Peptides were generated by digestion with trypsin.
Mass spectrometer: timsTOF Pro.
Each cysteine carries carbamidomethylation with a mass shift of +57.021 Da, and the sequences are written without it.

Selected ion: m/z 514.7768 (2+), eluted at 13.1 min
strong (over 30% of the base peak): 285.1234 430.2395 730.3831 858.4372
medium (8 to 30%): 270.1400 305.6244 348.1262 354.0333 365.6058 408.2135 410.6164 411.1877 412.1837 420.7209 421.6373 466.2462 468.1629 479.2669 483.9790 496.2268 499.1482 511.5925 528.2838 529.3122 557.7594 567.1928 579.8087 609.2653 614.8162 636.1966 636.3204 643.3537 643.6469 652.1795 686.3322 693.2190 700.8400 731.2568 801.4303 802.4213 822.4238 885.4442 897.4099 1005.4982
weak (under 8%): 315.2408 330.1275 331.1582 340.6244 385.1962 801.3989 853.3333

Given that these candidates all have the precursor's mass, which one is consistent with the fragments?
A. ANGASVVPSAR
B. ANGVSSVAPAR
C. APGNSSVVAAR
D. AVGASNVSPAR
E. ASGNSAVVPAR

AVGASNVSPAR, choice D. The counts of b and y ions that match are 3 for A, 1 for B, 1 for C, 7 for D and 1 for E.

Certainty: 0.99
Ions assigned: 420.7209: y9-H2O++ | 430.2395: y4 | 479.2669: y10++ | 529.3122: y5 | 643.3537: y6 | 730.3831: y7 | 801.4303: y8 | 858.4372: y9